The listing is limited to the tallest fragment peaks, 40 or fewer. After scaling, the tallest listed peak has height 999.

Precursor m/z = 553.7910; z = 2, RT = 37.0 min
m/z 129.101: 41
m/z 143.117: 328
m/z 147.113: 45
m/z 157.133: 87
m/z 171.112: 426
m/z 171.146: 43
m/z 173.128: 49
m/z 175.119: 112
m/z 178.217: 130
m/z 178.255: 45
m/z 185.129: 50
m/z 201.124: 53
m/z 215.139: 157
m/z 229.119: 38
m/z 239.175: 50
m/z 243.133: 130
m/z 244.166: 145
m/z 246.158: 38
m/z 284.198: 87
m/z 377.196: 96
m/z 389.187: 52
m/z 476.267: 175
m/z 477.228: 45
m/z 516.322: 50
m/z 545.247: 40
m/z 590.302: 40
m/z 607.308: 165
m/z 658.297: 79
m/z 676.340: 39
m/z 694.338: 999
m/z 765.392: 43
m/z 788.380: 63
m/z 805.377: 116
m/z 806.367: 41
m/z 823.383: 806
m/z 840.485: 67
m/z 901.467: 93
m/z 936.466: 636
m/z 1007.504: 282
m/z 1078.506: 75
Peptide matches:
#1 VALESMVMAR (confidence 99%)
Calculated mass: 1105.5624 Da
Error: +4.6 ppm
Backbone bonds with an ion: 9 of 9
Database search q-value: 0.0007
Labelled peaks:
y6	694.34
y7	823.38
y8	936.47
b2	171.11
a2	143.12
y9	1007.50
y4	476.27
y5	607.31
internal LE-CO	215.14
internal LE	243.13
y7-H2O	805.38
y1	175.12
y3	377.20
internal AL-CO	157.13
b3	284.20
internal AL	185.13
y2	246.16

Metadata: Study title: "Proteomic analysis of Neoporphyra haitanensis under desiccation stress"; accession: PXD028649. The sample comes from Pyropia haitanensis. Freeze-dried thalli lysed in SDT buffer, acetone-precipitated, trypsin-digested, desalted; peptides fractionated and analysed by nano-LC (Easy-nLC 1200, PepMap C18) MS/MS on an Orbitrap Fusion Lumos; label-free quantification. Conditions of this sample: material: thalli; treatment: desiccation to 5% relative water content. Enzyme used for proteolysis: trypsin. MS/MS on Orbitrap Fusion Lumos, fragmentation by HCD.